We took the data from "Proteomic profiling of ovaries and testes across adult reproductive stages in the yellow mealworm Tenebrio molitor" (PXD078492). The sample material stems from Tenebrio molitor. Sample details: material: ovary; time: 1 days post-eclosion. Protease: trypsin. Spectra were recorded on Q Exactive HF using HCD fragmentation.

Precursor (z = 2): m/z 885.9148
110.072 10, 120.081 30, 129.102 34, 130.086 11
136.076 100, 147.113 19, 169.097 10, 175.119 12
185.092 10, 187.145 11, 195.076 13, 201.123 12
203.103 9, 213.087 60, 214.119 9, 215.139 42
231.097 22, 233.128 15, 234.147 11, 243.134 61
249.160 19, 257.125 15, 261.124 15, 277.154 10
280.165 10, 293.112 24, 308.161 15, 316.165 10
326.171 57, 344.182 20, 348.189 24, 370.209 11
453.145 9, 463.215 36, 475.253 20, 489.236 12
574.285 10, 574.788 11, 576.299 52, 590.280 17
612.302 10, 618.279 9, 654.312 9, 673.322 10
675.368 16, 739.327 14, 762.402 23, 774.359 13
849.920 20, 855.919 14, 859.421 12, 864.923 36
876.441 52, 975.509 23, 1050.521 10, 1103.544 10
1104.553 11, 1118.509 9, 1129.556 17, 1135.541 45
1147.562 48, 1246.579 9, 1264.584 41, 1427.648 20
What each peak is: y1-H2O = 129.102 | y1-NH3 = 130.086 | immonium Y = 136.076 | y1 = 147.113 | TL-CO internal = 187.145 | a2 = 203.103 | b2-H2O = 213.087 | VN internal = 214.119 | TL internal = 215.139 | b2 = 231.097 | y2 = 234.147 | LY-CO internal = 249.160 | LY internal = 277.154 | YE internal = 293.112 | b3-H2O = 326.171 | b3 = 344.182 | y3 = 348.189 | YEC(cam) internal = 453.145 | y4 = 463.215 | b4-H2O = 489.236 | y5 = 576.299 | b5-H2O = 618.279 | y6 = 675.368 | y7 = 762.402 | y8-NH3 = 859.421 | y8 = 876.441 | y9 = 975.509 | y10-NH3 = 1118.509 | y10 = 1135.541 | y11-H2O = 1246.579 | y11 = 1264.584 | y12 = 1427.648
ID: ETLYEC(cam)VNSVLDNSK - 99%
Modifications: carbamidomethylation on C6
Elemental formula: C74H119N19O29S
Calculated mass: 1769.8142 Da
Error: +0.5 ppm
Share of listed intensity explained: 62%
Backbone bonds with an ion: 13 of 14
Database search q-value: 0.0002
Protein match: Large ribosomal subunit protein uL1 (GEV33_008122, A0A8J6HJD0)
Location: 8-22
Organism: Tenebrio molitor
Stretches of unproven order: E1-T2